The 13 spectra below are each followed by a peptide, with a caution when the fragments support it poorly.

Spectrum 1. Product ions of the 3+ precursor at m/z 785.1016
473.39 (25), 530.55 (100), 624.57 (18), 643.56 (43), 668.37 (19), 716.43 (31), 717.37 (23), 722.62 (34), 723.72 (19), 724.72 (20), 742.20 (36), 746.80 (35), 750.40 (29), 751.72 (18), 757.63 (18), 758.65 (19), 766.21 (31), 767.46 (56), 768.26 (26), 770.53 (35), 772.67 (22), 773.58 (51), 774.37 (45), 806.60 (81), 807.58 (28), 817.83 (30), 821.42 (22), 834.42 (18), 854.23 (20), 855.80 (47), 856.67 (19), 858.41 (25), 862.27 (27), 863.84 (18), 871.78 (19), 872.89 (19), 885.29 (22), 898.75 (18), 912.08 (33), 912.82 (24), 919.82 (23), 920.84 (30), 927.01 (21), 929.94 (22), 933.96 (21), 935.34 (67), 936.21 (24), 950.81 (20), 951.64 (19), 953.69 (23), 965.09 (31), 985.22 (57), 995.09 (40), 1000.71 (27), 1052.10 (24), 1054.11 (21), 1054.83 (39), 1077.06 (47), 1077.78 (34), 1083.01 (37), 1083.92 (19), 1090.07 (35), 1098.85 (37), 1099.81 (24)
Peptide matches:
1. SIALVTTALEVGDYLYLGNLAR via the M+1 peak (99%)
Modified residues: none | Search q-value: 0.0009
Assigned peaks:
| m/z | ion |
|---|---|
| 530.55 | y5 |
| 806.60 | y7 |
| 935.34 | y17 2+ |
| 1077.06 | y20 2+ |
| 855.80 | b16 2+ |
| 643.56 | y6 |
| 1098.85 | b11 |
| 742.20 | y13 2+ |
| 1090.07 | b21 2+ |
| 912.08 | b17 2+ |
| 807.58 | y7 isotope |
| 473.39 | y4 |
| 1099.81 | b11 isotope |
| 919.82 | y8 |
| 834.42 | y15 2+ |
| 757.63 | b8 |

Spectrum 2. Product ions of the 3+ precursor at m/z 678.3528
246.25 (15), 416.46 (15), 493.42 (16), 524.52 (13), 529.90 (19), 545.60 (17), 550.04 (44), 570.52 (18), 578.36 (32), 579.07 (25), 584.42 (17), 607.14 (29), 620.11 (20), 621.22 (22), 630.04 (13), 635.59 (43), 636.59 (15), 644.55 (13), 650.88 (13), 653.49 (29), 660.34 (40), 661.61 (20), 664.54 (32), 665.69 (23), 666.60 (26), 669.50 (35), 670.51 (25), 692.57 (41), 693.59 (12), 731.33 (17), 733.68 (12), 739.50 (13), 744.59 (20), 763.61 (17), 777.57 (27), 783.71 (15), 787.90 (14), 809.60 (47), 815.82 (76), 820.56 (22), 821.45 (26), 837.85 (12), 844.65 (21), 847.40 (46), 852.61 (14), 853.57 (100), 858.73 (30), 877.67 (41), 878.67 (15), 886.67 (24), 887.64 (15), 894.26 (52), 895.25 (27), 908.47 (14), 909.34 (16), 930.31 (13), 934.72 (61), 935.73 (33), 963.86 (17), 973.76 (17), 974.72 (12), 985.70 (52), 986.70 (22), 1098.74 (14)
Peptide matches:
1. NTIEDEAIVLGGGAFEVAAR via the M+1 peak (99%)
Modified residues: none | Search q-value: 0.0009
Assigned peaks:
| m/z | ion |
|---|---|
| 934.72 | y10 |
| 894.26 | b18 2+ |
| 985.70 | b9 |
| 550.04 | b10 2+ |
| 635.59 | b13 2+ |
| 877.67 | y9 |
| 692.57 | y6 |
| 935.73 | y10 isotope |
| 578.36 | b11 2+ |
| 858.73 | b17 2+ |
| 607.14 | b12 2+ |
| 886.67 | b8 |
| 986.70 | b9 isotope |
| 820.56 | y8 |
| 744.59 | b15 2+ |
| 763.61 | y7 |
| 545.60 | y5 |
| 909.34 | y18 2+ |
| 887.64 | b8 isotope |
| 246.25 | y2 |
| 416.46 | y4 |
| 878.67 | y9 isotope |
| 852.61 | y17 2+ |
| 1098.74 | b10 |
| 524.52 | y11 2+ |
| 693.59 | y6 isotope |

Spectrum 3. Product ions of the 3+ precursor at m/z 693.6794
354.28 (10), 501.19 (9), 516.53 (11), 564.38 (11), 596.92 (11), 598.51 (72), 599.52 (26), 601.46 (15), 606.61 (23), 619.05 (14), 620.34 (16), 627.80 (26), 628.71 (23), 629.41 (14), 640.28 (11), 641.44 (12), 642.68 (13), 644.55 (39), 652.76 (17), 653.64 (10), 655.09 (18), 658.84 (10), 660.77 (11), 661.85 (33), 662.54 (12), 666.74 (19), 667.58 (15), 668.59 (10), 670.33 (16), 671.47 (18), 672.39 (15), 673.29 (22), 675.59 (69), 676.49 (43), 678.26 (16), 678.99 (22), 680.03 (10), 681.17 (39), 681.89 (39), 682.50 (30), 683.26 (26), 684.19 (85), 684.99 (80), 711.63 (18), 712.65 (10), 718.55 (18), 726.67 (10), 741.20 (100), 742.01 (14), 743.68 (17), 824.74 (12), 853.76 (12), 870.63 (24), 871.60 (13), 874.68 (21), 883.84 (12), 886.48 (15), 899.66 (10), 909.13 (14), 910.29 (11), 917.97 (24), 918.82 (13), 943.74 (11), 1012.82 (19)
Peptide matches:
1. FNHDKQPEEEILPQKPE via the M+1 peak (98%)
Modified residues: none | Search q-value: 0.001
Assigned peaks:
| m/z | ion |
|---|---|
| 741.20 | b12 2+ |
| 684.19 | b11 2+ |
| 598.51 | y5 |
| 675.59 | b11-H2O 2+ |
| 644.55 | y16 3+ or b16 3+ |
| 599.52 | y5 isotope |
| 627.80 | b10 2+ |
| 655.09 | y11 2+ |
| 853.76 | b14 2+ |
| 501.19 | y4 |

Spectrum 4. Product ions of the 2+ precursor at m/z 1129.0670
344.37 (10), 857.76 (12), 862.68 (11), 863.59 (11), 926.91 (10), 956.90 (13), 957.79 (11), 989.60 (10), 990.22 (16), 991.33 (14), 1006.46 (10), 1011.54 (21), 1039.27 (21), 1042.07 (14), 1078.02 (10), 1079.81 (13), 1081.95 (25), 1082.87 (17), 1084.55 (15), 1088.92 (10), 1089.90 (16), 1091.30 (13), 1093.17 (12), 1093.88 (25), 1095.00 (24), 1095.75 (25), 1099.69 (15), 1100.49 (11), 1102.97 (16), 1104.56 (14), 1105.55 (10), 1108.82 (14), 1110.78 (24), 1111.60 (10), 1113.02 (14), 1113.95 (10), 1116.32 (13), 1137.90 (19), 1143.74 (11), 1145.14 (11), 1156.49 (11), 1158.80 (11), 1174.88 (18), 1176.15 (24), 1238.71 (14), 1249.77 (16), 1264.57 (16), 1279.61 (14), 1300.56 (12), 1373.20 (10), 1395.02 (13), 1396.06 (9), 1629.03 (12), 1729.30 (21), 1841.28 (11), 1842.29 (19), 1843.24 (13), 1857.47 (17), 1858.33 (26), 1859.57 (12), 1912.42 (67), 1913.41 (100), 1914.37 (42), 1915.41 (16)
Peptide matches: unidentified

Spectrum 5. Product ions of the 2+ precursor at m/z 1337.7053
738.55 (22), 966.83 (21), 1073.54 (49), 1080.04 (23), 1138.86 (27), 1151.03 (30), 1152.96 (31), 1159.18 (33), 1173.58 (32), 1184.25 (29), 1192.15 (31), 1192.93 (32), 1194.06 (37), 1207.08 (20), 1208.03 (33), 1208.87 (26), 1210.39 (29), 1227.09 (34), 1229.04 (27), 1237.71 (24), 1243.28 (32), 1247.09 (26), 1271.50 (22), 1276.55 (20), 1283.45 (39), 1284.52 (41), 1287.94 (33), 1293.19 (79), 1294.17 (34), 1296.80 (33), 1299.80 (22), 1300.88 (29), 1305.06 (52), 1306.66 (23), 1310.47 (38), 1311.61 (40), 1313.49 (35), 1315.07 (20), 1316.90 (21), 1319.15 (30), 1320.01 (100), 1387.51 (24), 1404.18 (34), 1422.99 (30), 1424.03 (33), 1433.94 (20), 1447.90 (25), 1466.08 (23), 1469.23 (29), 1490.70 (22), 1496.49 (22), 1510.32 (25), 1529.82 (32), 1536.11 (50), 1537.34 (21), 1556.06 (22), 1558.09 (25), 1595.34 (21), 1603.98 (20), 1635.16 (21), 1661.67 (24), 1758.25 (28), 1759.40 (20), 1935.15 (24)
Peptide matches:
1. AGLDPQTILEVLSQGAINNPM(ox)FSLK via the M+2 peak (40%)
Assigned peaks:
| m/z | ion |
|---|---|
| 1447.90 | b14-H2O |
| 1935.15 | b19 |
| 738.55 | y6 |

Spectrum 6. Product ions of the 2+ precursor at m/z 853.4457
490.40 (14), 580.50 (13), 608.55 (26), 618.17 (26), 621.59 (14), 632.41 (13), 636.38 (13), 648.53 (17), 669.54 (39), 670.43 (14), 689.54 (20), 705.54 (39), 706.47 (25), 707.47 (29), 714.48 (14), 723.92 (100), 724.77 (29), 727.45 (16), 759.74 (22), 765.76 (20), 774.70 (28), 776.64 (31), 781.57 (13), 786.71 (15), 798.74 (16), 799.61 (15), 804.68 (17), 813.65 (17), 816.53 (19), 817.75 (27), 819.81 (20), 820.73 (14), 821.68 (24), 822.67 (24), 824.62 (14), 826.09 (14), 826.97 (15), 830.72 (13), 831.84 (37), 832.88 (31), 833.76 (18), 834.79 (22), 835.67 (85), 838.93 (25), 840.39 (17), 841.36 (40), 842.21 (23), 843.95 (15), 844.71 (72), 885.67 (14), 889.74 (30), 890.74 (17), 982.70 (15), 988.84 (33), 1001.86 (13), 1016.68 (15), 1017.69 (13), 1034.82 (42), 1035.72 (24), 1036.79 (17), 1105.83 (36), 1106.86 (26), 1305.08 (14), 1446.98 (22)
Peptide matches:
1. STAPTSTAVLAGSGVTER via the M+1 peak (45%)
Assigned peaks:
| m/z | ion |
|---|---|
| 705.54 | y7 |
| 988.84 | y10 |
| 776.64 | y8 |
| 889.74 | y9 |
| 689.54 | a8 |
| 816.53 | b9 |
| 648.53 | y6 |
| 890.74 | y9 isotope |
| 798.74 | b9-H2O |
| 982.70 | b11-H2O |

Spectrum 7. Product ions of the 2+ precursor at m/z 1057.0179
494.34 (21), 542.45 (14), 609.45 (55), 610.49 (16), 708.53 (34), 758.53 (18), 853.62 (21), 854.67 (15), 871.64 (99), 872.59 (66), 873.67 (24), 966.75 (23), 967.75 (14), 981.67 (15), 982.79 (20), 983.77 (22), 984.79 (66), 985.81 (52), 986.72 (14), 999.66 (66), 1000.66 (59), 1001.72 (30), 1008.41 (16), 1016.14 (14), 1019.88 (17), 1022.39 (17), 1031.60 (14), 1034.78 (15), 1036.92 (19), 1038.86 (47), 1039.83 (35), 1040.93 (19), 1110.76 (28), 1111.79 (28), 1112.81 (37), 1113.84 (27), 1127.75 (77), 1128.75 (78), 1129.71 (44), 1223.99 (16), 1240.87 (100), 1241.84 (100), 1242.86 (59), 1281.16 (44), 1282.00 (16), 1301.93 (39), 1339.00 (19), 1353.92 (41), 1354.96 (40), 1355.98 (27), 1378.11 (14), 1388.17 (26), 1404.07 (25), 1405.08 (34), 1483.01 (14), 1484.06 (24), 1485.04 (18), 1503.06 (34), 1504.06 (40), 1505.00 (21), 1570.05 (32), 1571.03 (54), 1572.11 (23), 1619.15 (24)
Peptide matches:
1. LAEEVSELLQQYVDSMEK via the M+2 peak (98%)
Modified residues: none | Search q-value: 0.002
Assigned peaks:
| m/z | ion |
|---|---|
| 1240.87 | y10 or b11 |
| 871.64 | y7 or b8 |
| 1127.75 | y9 |
| 999.66 | y8 |
| 984.79 | b9 |
| 609.45 | y5 |
| 985.81 | b9 isotope |
| 1353.92 | y11 |
| 1504.06 | b13 isotope |
| 1354.96 | y11 isotope |
| 1112.81 | b10 |
| 1503.06 | b13 |
| 708.53 | y6 |
| 1570.05 | y13 |
| 1110.76 | y9-NH3 |
| 1113.84 | b10 isotope |
| 966.75 | b9-H2O |
| 853.62 | b8-H2O or y7-H2O |
| 494.34 | y4 |
| 758.53 | b7 |
| 610.49 | y5 isotope |
| 981.67 | y8-H2O |
| 542.45 | b5 |
| 967.75 | b9-H2O isotope |
| 1483.01 | y12 |

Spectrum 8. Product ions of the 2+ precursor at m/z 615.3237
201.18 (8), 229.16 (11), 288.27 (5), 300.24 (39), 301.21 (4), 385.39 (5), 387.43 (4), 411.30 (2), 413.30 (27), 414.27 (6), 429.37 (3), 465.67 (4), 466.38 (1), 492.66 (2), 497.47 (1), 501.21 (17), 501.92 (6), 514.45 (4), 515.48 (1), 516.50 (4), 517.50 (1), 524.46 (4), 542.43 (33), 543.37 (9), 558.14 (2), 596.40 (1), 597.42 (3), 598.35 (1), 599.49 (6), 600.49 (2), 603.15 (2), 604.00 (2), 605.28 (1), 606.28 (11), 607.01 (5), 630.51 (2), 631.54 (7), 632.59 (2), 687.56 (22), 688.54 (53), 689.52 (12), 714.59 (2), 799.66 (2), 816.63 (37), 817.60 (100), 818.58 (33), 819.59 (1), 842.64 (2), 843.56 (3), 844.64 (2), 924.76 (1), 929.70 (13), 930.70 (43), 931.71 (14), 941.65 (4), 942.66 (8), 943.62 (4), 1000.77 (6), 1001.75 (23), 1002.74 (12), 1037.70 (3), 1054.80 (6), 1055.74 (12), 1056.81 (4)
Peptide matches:
1. DLAIEGN(deam)EVIR (50%)
2. DLALEGN(deam)EVIR (50%)
The I/L forms fit the peaks equally well.
Assigned peaks, assuming the first:
| m/z | ion |
|---|---|
| 817.60 | y7 |
| 688.54 | y6 |
| 930.70 | y8 |
| 300.24 | b3 |
| 818.58 | y7 isotope |
| 542.43 | b5 |
| 413.30 | b4 |
| 1001.75 | y9 |
| 931.71 | y8 isotope |
| 1055.74 | b10 |
| 689.52 | y6 isotope |
| 1002.74 | y9 isotope |
| 229.16 | b2 |
| 606.28 | precursor-H2O 2+ |
| 543.37 | b5 isotope |
| 201.18 | a2 |
| 942.66 | b9 |
| 631.54 | y5 |
| 414.27 | b4 isotope |
| 599.49 | b6 |
| 288.27 | y2 |
| 385.39 | a4 |
| 514.45 | a5 |
| 516.50 | y4 |
| 1056.81 | b10 isotope |
| 387.43 | y3 |
| 943.62 | b9 isotope |
| 524.46 | b5-H2O |
| 843.56 | b8 |
| 1037.70 | b10-H2O |
| 799.66 | y7-H2O |
| 714.59 | b7 |
| 632.59 | y5 isotope |
| 600.49 | b6 isotope |
| 844.64 | b8 isotope |
| 517.50 | y4 isotope |

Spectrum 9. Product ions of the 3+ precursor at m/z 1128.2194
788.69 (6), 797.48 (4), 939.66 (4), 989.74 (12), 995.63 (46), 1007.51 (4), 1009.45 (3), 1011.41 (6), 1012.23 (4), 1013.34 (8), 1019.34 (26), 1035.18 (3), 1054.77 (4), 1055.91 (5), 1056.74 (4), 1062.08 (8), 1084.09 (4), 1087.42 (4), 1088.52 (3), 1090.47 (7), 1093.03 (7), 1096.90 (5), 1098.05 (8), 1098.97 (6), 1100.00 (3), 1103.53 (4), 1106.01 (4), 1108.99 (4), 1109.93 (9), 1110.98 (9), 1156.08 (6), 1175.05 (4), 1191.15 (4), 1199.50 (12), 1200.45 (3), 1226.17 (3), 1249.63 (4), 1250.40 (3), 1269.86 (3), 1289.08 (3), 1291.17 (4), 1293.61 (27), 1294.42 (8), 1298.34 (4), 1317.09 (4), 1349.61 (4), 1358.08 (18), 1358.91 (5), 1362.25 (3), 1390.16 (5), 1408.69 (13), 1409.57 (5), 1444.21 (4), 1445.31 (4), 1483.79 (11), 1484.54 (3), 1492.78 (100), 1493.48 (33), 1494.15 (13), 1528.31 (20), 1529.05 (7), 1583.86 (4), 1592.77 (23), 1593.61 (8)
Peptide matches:
1. VVEAPATESTSDSSGSSETDKDAQ(deam)TIAISASLVK (40%)
Assigned peaks:
| m/z | ion |
|---|---|
| 1492.78 | y30 2+ |
| 995.63 | y30 3+ |
| 1293.61 | y26 2+ |
| 1019.34 | y31 3+ |
| 1592.77 | b17 or y32 2+ |
| 1528.31 | y31 2+ |
| 1358.08 | y27 2+ |
| 1408.69 | y28 2+ |
| 1199.50 | y24 2+ |
| 989.74 | y30-H2O 3+ |
| 1483.79 | y30-H2O 2+ |
| 1156.08 | y23 2+ |
| 1390.16 | b28 2+ |
| 1444.21 | y29 2+ |
| 797.48 | b8 |

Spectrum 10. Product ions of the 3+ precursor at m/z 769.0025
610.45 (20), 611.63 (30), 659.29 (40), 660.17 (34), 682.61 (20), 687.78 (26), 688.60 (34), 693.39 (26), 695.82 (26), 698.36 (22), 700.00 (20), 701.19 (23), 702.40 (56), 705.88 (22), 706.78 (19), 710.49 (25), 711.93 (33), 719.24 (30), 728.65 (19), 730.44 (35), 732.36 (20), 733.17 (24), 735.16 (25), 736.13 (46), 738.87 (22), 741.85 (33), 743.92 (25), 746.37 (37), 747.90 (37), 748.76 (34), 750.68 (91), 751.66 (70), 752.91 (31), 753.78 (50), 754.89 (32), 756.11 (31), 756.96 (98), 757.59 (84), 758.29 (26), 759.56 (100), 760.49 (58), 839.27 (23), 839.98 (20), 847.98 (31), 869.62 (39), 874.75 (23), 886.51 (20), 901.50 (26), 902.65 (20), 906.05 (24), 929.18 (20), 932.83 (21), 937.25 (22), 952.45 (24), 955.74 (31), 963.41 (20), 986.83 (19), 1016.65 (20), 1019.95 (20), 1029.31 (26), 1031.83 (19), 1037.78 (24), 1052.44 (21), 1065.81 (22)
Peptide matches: no reliable match

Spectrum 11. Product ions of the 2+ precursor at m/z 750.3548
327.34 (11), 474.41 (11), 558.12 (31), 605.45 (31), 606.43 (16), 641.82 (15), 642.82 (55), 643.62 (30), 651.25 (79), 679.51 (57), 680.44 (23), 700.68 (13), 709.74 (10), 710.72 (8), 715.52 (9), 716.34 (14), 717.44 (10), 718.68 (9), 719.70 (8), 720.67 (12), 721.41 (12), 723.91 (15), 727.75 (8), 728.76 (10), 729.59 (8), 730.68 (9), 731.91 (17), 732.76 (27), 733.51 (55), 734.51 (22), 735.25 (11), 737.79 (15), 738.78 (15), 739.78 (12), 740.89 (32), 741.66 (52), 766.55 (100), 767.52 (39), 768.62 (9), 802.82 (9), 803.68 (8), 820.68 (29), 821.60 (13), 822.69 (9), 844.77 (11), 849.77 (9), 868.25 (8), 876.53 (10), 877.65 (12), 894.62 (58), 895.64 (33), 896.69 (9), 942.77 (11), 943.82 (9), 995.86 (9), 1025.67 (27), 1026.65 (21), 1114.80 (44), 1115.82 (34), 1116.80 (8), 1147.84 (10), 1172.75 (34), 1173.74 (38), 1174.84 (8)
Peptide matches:
1. VVQFMQSPEYDR via the M+1 peak (99%)
Modified residues: none | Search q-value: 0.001
Assigned peaks:
| m/z | ion |
|---|---|
| 766.55 | y6 |
| 651.25 | y10 2+ |
| 894.62 | y7 |
| 679.51 | y5 |
| 733.51 | b6 |
| 767.52 | y6 isotope |
| 1172.75 | y9 |
| 895.64 | y7 isotope |
| 740.89 | precursor-H2O 2+ |
| 605.45 | b5 |
| 820.68 | b7 |
| 1025.67 | y8 |
| 680.44 | y5 isotope |
| 734.51 | b6 isotope |
| 1026.65 | y8 isotope |
| 606.43 | b5 isotope |
| 700.68 | y11 2+ |
| 821.60 | b7 isotope |
| 474.41 | b4 |
| 327.34 | b3 |
| 876.53 | y7-H2O |
| 715.52 | b6-H2O |

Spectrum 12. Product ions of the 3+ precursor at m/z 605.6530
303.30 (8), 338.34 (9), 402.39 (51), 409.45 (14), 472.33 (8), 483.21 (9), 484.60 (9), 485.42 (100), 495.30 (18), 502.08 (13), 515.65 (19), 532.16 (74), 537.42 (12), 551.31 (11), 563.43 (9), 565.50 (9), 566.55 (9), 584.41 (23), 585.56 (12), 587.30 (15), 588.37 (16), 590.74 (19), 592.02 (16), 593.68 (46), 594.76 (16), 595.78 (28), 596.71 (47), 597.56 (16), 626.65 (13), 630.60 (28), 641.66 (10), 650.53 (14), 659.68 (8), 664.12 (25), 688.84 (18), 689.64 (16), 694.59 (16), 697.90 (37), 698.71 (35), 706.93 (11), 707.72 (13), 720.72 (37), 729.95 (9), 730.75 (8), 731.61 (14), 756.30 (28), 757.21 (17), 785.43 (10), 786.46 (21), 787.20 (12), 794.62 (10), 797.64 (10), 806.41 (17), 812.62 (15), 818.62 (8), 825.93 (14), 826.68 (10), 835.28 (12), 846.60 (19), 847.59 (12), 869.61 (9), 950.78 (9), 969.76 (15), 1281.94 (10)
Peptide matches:
1. EILAQAWGVDESIVQR via the M+1 peak (99%)
Modified residues: none | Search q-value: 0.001
Assigned peaks:
| m/z | ion |
|---|---|
| 402.39 | y3 |
| 697.90 | b13-H2O 2+ |
| 630.60 | y11 2+ |
| 584.41 | y5-H2O |
| 786.46 | y14 2+ |
| 515.65 | y4 |
| 846.60 | y7 |
| 694.59 | y12 2+ |
| 812.62 | b7 |
| 650.53 | b12 2+ |
| 731.61 | y6 |
| 409.45 | b4-H2O |
| 502.08 | y9 2+ |
| 626.65 | b6 |
| 537.42 | b5-H2O |
| 847.59 | y7 isotope |
| 706.93 | b13 2+ |
| 794.62 | b7-H2O |
| 641.66 | b12-H2O 2+ |
| 729.95 | y13 2+ |
| 869.61 | b8 |
| 338.34 | b3-H2O |
| 303.30 | y2 |

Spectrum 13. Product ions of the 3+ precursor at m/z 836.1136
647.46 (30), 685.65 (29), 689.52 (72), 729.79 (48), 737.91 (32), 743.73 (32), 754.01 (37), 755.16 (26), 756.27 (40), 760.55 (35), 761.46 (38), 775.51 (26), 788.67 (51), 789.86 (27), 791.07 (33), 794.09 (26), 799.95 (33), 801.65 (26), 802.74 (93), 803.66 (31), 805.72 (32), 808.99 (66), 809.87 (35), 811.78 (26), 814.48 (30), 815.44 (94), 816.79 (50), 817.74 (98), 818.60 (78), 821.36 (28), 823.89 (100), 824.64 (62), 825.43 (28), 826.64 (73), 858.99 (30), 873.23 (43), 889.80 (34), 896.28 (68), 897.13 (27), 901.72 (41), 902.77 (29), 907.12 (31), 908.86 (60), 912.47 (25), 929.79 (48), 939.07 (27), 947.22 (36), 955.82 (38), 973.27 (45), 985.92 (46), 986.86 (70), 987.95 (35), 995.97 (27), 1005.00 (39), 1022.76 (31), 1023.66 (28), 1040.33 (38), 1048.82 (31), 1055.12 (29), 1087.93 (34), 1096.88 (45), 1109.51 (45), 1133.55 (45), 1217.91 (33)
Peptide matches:
1. YAQNGIIGAAQLQQFLVEVQGEK via the M+2 peak (85%)
Modified residues: none | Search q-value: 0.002
Assigned peaks:
| m/z | ion |
|---|---|
| 817.74 | b8 |
| 802.74 | b15 2+ |
| 689.52 | y6 |
| 908.86 | b17 2+ |
| 788.67 | y7 |
| 929.79 | y17 2+ |
| 973.27 | b18 2+ |
| 873.23 | y16 2+ |
| 901.72 | y8 |
| 760.55 | b7 |
| 1022.76 | b19 2+ |
| 1048.82 | y9 |
| 647.46 | b6 |
| 858.99 | b16 2+ |
| 902.77 | y8 isotope |
| 789.86 | y7 isotope |

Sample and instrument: Source organism: Selaginella moellendorffii. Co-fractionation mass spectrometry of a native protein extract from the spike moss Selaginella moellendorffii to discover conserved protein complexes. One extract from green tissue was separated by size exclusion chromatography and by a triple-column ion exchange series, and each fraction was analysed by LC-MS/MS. Proteins were cut into peptides with trypsin. Mass spectrometer: Orbitrap Fusion Lumos. Fragment masses are of low resolution, good to about 0.5 m/z.